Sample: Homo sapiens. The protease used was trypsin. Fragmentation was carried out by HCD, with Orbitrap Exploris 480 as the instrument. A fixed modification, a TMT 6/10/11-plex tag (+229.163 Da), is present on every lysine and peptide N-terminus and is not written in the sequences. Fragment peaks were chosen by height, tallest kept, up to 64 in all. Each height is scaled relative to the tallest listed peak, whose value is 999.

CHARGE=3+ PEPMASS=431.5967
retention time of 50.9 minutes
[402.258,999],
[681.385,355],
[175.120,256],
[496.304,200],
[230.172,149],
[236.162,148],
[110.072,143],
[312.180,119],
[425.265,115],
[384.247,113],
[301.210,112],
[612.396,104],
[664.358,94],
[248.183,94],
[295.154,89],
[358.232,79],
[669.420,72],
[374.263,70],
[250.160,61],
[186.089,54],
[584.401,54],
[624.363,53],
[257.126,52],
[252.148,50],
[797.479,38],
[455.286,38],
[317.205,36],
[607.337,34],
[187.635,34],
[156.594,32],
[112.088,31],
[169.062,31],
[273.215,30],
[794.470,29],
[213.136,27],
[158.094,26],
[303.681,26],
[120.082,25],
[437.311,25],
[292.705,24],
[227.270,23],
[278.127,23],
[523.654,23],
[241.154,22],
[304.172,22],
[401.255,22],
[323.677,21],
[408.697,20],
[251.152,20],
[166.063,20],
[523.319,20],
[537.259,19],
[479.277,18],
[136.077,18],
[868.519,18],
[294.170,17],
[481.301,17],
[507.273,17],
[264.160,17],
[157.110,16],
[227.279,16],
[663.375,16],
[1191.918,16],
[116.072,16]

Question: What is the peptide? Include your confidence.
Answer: ATPIGQAIHR, 0.99

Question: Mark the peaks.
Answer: imm H 110.072, imm R-NH3 112.088, y2++ 156.594, y1-H2O 157.110, y1-NH3 158.094, y1 175.120, GQ internal 186.089, y3++ 213.136, cleaved tag 230.172, IH internal 251.152, GQA internal 257.126, a1 273.215, y2-H2O 294.170, y2-NH3 295.154, b1 301.210, y5-NH3++ 304.172, y2 312.180, a2 374.263, b2-H2O 384.247, b2 402.258, y3 425.265, y4-NH3 479.277, b3-H2O 481.301, y4 496.304, a4 584.401, y5-NH3 607.337, b4 612.396, y5 624.363, y6-NH3 664.358, b5 669.420, y6 681.385, y7 794.470, b6 797.479, b7 868.519

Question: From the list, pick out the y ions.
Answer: y1, y2, y3, y4, y5, y6 and y7.

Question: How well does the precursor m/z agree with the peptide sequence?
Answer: Calculation gives m/z 431.5927, hence an error of +9.2 ppm.